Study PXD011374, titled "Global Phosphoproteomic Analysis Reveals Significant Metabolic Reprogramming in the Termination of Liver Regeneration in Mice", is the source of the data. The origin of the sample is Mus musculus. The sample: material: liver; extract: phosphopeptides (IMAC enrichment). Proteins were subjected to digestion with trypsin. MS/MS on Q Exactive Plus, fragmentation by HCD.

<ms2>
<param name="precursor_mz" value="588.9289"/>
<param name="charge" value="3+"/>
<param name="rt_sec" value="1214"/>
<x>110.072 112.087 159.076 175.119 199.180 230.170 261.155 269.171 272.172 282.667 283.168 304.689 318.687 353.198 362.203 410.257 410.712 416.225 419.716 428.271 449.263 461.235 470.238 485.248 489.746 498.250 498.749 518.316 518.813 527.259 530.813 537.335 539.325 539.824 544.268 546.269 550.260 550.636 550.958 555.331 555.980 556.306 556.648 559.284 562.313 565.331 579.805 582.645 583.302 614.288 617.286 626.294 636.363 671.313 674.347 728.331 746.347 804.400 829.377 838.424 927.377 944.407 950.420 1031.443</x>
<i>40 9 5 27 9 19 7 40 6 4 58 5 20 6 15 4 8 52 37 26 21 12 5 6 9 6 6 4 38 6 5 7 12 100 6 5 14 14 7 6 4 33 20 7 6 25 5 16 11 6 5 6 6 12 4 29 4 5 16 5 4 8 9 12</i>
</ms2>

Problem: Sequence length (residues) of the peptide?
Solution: Residue count: 15.

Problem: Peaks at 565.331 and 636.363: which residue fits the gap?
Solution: Observed difference: 71.032. Matching residue: alanine (A). Residue mass: 71.037.

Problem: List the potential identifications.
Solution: {"[TMT6plex]-PTHASDTGGES[Phospho]PGSR": "99%"}

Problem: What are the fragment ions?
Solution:
y1	175.12
y4	416.23
b2	428.27
b3	565.33
b3++	283.17
b4	636.36
b4++	318.69
b5++	362.20
b6	838.42
b6++	419.72
b7++	470.24
b8++	498.75
b9++	527.26
y5-H3PO4	485.25
y6-H3PO4	614.29
y7-H3PO4	671.31
y8-H3PO4	728.33
y9-H3PO4	829.38
y10-H3PO4	944.41
y11-H3PO4	1031.44
b2-H2O	410.26
b5-H2O++	353.20
b6-H2O++	410.71
b7-H2O++	461.24
b8-H2O++	489.75
b11-H3PO4++	626.29
a3	537.34
internal-AS	159.08
imm H	110.07
imm R-NH3	112.09
whole tag	230.17

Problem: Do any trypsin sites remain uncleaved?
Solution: None.